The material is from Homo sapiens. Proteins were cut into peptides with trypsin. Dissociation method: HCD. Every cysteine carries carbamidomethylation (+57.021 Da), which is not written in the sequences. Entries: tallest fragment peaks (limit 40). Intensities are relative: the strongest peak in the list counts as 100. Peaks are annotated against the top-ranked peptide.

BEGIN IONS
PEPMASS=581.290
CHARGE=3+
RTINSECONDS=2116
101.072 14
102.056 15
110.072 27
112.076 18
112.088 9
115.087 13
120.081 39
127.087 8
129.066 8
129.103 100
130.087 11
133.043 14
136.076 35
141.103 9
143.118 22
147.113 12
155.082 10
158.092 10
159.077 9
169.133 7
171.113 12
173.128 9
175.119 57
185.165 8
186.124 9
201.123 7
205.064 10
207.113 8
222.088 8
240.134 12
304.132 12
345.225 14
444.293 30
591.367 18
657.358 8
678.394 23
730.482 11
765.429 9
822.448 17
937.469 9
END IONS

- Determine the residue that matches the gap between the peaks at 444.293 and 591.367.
  Subtraction gives 147.074, which matches the residue mass of phenylalanine (F) (147.068).

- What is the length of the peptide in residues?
  18 residues in total.

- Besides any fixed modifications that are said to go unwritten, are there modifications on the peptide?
  Yes, oxidation on M1.

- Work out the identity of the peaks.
  * 112.09 = imm(R-NH3)
* 120.08 = imm(F)
* 158.09 = y1-NH3
* 175.12 = y1
* 205.06 = b2
* 240.13 = b3-CH4SO
* 304.13 = b3
* 345.23 = y3
* 444.29 = y4
* 591.37 = y5
* 678.39 = y6
* 765.43 = y7
* 822.45 = y8
* 937.47 = y9

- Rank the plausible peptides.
  M[Oxidation]GVGKASASDGSSFVVAR
Probability: 99%

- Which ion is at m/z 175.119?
  The ion y1 gives the peak at m/z 175.119; it corresponds to the last residue (R), charge 1+.

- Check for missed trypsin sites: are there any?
  1: after K5.

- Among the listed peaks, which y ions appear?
  y1, y3, y4, y5, y6, y7, y8 and y9.

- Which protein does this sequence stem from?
  Golgi-associated plant pathogenesis-related protein 1 (GLIPR2, Q9H4G4), residues 115 to 132.